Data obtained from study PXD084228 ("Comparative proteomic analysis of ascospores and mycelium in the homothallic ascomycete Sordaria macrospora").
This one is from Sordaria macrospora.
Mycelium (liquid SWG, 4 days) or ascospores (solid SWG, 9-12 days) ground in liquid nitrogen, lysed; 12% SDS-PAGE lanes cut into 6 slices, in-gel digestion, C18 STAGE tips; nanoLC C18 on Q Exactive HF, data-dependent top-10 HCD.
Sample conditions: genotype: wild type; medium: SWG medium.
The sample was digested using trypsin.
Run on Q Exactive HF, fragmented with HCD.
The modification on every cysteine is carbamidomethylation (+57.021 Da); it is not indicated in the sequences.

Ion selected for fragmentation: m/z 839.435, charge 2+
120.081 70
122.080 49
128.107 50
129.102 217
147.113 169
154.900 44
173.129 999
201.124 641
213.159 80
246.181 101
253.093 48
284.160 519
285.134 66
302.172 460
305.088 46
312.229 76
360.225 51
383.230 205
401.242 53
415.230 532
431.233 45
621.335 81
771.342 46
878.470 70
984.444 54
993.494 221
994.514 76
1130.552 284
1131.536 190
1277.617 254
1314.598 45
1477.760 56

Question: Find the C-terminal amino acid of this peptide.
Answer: Residue: lysine (K).

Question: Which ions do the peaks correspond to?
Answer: 173.129 a2 | 201.124 b2 | 284.160 b3-H2O | 302.172 b3 | 1130.552 y9 | 1277.617 y10 | 993.494 y8 | 129.102 y1-H2O | 383.230 b4-H2O | 147.113 y1 | 246.181 y2 | 621.335 y5 | 120.081 imm(F) | 878.470 y7 | 285.134 internal FH | 1477.760 y12 | 401.242 b4 | 360.225 y3 | 253.093 internal HD | 431.233 y7-NH3^2

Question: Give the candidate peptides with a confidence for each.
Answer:
  TVTVFHDKENFNVK [0.99]